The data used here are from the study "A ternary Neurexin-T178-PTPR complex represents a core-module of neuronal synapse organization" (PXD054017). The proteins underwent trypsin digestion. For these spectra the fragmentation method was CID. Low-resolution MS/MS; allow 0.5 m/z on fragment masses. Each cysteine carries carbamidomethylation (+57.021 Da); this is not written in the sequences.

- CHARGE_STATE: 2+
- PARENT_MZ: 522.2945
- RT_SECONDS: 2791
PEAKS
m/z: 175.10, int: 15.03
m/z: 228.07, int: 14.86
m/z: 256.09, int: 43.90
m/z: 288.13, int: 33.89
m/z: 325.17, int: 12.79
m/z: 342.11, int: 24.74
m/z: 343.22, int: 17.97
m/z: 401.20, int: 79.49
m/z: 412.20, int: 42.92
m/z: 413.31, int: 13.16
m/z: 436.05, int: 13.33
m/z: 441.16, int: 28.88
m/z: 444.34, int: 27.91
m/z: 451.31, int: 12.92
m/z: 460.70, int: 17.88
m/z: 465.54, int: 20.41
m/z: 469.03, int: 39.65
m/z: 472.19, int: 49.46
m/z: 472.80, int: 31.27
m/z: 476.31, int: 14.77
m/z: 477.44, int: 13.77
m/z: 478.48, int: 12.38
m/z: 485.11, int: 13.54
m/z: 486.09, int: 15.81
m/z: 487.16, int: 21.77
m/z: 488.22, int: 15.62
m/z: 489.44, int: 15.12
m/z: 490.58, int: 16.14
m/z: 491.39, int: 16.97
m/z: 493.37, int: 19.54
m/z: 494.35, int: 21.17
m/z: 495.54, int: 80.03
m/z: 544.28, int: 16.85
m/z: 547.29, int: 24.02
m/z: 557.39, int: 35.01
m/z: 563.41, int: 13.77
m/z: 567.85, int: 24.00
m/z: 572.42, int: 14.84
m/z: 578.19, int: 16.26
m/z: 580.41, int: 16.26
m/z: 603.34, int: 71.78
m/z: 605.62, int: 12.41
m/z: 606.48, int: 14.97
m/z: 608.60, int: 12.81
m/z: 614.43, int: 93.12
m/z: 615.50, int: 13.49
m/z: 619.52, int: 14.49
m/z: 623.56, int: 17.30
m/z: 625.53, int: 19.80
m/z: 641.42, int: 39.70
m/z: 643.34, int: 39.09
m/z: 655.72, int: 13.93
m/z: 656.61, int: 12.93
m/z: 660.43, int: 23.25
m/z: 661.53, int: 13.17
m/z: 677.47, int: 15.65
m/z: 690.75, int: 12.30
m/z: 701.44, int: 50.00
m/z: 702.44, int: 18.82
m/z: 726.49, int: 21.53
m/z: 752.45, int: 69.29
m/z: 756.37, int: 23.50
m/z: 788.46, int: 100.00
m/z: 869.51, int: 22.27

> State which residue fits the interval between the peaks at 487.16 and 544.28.
Gap of 57.12 observed, consistent with residue mass 57.02 for glycine (G).

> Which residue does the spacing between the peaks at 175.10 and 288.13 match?
That is a gap of 113.03, so it matches leucine or isoleucine (L/I) (residue mass 113.08).

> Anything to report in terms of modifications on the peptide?
Yes. On the peptide: formylation on the N-terminus.

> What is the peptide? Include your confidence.
[+27.9949]-QVSSGGVLLR
Reliability: high
Could also be: none

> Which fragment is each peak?
y1 (175.10) | a2 (228.07) | b2 (256.09) | y2 (288.13) | b3-H2O (325.17) | y3 (401.20) | b4-H2O (412.20) | b4-H2O 13C (413.31) | y9(2+) (444.34) | b5 (487.16) | b6 (544.28) | y5 (557.39) | y6 (614.43) | y6 13C (615.50) | b7 (643.34) | y7 (701.44) | y7 13C (702.44) | b8 (756.37) | y8 (788.46) | b9 (869.51)

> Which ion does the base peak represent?
Peak at m/z 788.46, assigned y8: the last 8 residues (SSGGVLLR), charge 1+.

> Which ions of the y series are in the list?
y1, y2, y3, y5, y6, y7, y8 and y9.